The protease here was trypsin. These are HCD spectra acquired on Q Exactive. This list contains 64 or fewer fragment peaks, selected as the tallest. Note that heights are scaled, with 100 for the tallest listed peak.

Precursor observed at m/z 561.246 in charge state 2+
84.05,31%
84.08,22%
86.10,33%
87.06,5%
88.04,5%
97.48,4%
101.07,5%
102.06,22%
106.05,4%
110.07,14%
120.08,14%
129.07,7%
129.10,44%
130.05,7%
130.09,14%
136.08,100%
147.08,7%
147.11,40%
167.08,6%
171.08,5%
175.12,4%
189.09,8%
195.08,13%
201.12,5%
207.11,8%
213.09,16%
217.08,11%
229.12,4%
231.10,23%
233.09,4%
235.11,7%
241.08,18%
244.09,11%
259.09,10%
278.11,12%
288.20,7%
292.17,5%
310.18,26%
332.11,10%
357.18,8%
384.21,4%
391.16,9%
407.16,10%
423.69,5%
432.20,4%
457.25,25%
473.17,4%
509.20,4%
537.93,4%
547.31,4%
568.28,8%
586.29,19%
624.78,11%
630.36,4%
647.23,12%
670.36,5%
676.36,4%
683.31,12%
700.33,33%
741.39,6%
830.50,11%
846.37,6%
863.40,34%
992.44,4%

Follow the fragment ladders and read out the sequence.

Precursor (2+) at m/z 561.246: neutral mass 1120.477 Da.

We read the y series from the C-terminus, starting from water plus a proton (19.018):
y1 147.11: +128.09 = K
y2 310.18: +163.07 = Y
y3 457.25: +147.07 = F
y4 586.29: +129.04 = E
y5 700.33: +114.04 = N
y6 863.40: +163.07 = Y
y7 992.44: +129.04 = E
How far from the last y ion to MH+? 129.04 = E

The peptide in the match is EEYNEFYK, at 1120.471 Da by calculation.

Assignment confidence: high, 99%
Assignments: immonium E-H2O at 84.05, immonium K-NH3 at 84.08, immonium N at 87.06, a1 at 102.06, immonium F at 120.08, y1-H2O at 129.10, y1-NH3 at 130.09, immonium Y at 136.08, y1 at 147.11, a2 at 231.10, b2-H2O at 241.08, int(NE) at 244.09, b2 at 259.09, int(YN) at 278.11, y2-H2O at 292.17, y2 at 310.18, int(NEF) at 391.16, int(EYN) at 407.16, y6-NH3++ at 423.69, y6++ at 432.20, y3 at 457.25, y4-H2O at 568.28, y4 at 586.29, b5-H2O at 647.23, y5-NH3 at 683.31, y5 at 700.33, y6-NH3 at 846.37, y6 at 863.40, y7 at 992.44